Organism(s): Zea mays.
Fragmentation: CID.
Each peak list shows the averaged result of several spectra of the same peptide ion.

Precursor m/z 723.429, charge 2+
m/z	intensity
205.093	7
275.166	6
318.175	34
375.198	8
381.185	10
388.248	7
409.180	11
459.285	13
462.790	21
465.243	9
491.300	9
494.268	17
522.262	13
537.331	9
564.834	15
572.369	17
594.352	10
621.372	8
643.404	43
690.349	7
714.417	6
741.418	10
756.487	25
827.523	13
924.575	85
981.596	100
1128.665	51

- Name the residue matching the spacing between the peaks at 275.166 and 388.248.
  The interval measures 113.082 and matches leucine or isoleucine (L/I), residue mass 113.084.

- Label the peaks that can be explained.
  205.093 (b2), 275.166 (y3), 318.175 (b3), 388.248 (y4), 459.285 (y5), 462.790 (y10^2), 465.243 (b4), 491.300 (y11^2), 494.268 (a5), 522.262 (b5), 537.331 (internal-PAIALA), 564.834 (y12^2), 572.369 (y6), 621.372 (y13^2), 643.404 (y7), 690.349 (b7), 714.417 (precursor-H2O^2), 756.487 (y8), 827.523 (y9), 924.575 (y10), 981.596 (y11), 1128.665 (y12)

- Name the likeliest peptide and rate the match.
  GFIFGPAIALAIGAK (99%)

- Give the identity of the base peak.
  m/z 981.596 is due to y11, that is, the last 11 residues (GPAIALAIGAK), charge 1+.

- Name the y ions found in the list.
  y3, y4, y5, y6, y7, y8, y9, y10, y11, y12 and y13.